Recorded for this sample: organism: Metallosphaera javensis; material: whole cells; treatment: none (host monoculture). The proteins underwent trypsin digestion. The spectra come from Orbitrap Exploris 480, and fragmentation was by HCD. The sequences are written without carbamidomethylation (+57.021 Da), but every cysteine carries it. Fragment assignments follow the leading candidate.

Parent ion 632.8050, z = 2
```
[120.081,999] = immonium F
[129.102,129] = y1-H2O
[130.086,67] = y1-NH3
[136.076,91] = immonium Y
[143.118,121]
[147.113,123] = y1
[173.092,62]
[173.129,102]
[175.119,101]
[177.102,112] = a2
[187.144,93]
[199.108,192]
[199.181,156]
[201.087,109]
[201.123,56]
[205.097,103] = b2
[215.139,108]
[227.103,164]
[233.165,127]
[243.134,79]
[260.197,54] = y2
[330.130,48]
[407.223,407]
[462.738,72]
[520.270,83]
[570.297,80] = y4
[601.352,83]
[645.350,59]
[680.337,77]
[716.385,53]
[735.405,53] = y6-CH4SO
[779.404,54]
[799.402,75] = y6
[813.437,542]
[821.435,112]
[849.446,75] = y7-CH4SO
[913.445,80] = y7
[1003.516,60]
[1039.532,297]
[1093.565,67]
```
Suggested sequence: FGFNTQYM[Oxidation]LK
Conf.: 95%
Chemical formula: C59H85N13O16S; Precursor error: -0.3 ppm; Explained intensity: 37%; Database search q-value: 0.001; Observed mass: 1263.595 Da; Stretches of unproven order: F1-G2, T5-Q6, Y7-M8